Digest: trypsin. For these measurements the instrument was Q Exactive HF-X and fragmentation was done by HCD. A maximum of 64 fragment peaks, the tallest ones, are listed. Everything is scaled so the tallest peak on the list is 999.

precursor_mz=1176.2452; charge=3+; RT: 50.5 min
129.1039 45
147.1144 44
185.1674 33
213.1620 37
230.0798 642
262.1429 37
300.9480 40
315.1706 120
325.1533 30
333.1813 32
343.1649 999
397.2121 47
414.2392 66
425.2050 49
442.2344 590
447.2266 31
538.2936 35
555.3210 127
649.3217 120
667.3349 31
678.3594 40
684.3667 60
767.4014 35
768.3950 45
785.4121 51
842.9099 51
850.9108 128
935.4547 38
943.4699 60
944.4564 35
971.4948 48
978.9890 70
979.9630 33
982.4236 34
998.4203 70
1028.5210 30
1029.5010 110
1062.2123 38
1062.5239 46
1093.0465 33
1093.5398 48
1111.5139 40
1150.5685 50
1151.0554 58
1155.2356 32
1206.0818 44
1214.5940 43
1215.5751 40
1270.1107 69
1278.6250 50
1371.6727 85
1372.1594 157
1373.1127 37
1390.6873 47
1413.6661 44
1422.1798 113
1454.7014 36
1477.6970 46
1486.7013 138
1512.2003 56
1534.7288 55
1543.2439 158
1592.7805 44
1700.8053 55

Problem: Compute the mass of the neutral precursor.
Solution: The m/z less the proton mass (1.00728), all multiplied by 3, is 3525.714 Da.

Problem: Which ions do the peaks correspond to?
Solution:
m/z 147.11: y1 +K
m/z 262.14: y2 +D
m/z 333.18: y3 +A
m/z 447.23: y4 +N
m/z 649.32: y6 +TT
m/z 998.42: y9 +SM[+15.9949]D
m/z 1111.51: y10 +I
m/z 1700.81: y16
m/z 850.91: y16^2
m/z 943.47: y18^2 +GK
m/z 978.99: y19^2 +A
m/z 1028.52: y20^2 +V
m/z 1093.05: y21^2 +E
m/z 1150.57: y22^2 +D
m/z 1214.59: y23^2 +Q
m/z 1278.63: y24^2 +Q
m/z 1371.67: y25^2 +W
m/z 1422.18: y26^2 +T
m/z 1486.70: y27^2 +E
m/z 1543.24: y28^2 +I
m/z 1592.78: y29^2 +V
m/z 230.08: b2 +DN
m/z 343.16: b3 +L
m/z 442.23: b4 +V
m/z 555.32: b5 +I
m/z 684.37: b6 +E
m/z 785.41: b7 +T
m/z 971.49: b8 +W
m/z 129.10: y1-H2O
m/z 1206.08: y23-NH3^2
m/z 1270.11: y24-NH3^2
m/z 1413.67: y26-NH3^2
m/z 1454.70: y27-CH4SO^2
m/z 1477.70: y27-H2O^2
m/z 1534.73: y28-NH3^2
m/z 325.15: b3-H2O
m/z 425.21: b4-NH3
m/z 538.29: b5-NH3
m/z 667.33: b6-NH3
m/z 767.40: b7-H2O
m/z 768.40: b7-NH3
m/z 315.17: a3
m/z 414.24: a4
m/z 185.17: internal-LV-CO
m/z 213.16: internal-LV
m/z 1093.54: y21^2 isotope

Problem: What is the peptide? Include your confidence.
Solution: DNLVIETWQQDEVAGKPGAINHISM[+15.9949]DTTNADK, 0.99

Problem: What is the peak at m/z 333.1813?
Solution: What appears at m/z 333.1813 is y3, namely the last 3 residues (ADK), charge 1+.